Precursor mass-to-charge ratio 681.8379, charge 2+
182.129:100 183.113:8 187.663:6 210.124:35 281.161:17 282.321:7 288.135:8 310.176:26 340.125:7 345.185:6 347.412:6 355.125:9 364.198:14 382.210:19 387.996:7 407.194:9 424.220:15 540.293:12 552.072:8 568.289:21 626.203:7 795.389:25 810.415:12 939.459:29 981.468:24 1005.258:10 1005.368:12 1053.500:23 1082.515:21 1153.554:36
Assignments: -
Best hit: no peptide assigned

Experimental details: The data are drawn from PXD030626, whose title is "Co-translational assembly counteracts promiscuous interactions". Taxon: Saccharomyces cerevisiae. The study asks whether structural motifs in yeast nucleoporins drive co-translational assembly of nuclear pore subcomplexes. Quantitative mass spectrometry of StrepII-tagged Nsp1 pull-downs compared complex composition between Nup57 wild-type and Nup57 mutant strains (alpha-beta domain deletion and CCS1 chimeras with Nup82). Sample conditions: material: affinity pull-down eluate. Protease: trypsin. Which instrument? Orbitrap Fusion Lumos. Fragment m/z values are singly charged equivalents where a charge could be assigned, and as recorded otherwise.